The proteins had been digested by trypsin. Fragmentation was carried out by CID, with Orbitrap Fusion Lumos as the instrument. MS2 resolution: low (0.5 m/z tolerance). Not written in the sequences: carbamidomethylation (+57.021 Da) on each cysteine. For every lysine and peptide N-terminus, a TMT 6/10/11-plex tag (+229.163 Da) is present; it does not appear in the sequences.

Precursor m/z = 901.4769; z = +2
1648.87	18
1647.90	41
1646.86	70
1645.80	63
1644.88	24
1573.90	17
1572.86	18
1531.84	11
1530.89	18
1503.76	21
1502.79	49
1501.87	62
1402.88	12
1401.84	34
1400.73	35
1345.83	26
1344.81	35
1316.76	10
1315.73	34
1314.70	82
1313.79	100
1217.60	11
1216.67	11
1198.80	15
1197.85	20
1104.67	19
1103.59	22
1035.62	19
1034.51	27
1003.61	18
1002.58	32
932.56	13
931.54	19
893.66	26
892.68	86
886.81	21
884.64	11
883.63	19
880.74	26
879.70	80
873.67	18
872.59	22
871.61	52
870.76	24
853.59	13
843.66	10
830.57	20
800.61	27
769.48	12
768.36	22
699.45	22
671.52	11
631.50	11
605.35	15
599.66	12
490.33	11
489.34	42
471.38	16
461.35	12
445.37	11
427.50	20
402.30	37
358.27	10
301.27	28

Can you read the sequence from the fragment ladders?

The precursor sits at m/z 901.4769 with charge 2+, so the neutral mass is 1800.939 Da.

y series read C-terminus first; origin at water plus a proton (19.018):
y? 605.35: +586.33 = a stretch of undetermined residues
y? 768.36: +163.01 = Y
y? 931.54: +163.18 = Y
y? 1002.58: +71.04 = A
y? 1103.59: +101.01 = T
y? 1216.67: +113.08 = L/I
y? 1313.79: +97.12 = P
y? 1400.73: +86.94 = S
y? 1501.87: +101.14 = T
Whole peptide (MH+) minus the last y ion: 300.08 = A with the terminal +229.16

The b-ion series, read from the N-terminus, with a start of 1.007 (one proton):
b1 301.27: +300.26 = A with the terminal +229.16
b2 402.30: +101.03 = T
b3 489.34: +87.04 = S
b5 699.45: +210.11 = a mass that would fit L/I + P
b6 800.61: +101.16 = T
b7 871.61: +71.00 = A
b8 1034.51: +162.90 = Y
b9 1197.85: +163.34 = Y
b10 1344.81: +146.96 = F
b11 1530.89: +186.08 = W
Going from the last b ion to the whole peptide (MH+ minus water): 253.05 = a mass that would fit P + R

Reading, N- to C-terminus: ATSPLTAYYFW<253.05> (unresolved stretches are given as masses). Any L could be I.

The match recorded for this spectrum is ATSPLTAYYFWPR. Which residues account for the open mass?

- PR: calculated 253.154, observed 253.05
The whole peptide comes to 1800.940 Da, against 1800.939 measured.

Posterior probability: 0.99
Explained peaks: b1 = 301.27 | b2 = 402.30 | a3 = 461.35 | b3-H2O = 471.38 | b3 = 489.34 | b3 isotope = 490.33 | y4 = 605.35 | a5 = 671.52 | b5 = 699.45 | y5 = 768.36 | y5 isotope = 769.48 | b6 = 800.61 | b7-H2O = 853.59 | b7 = 871.61 | b7 isotope = 872.59 | parent-H2O^2+ = 892.68 | y6 = 931.54 | y6 isotope = 932.56 | y7 = 1002.58 | y7 isotope = 1003.61 | b8 = 1034.51 | b8 isotope = 1035.62 | y8 = 1103.59 | y8 isotope = 1104.67 | b9 = 1197.85 | b9 isotope = 1198.80 | y9 = 1216.67 | y10 = 1313.79 | y10 isotope = 1314.70 | b10 = 1344.81 | b10 isotope = 1345.83 | y11 = 1400.73 | y11 isotope = 1401.84 | y12 = 1501.87 | y12 isotope = 1502.79 | b11 = 1530.89 | b11 isotope = 1531.84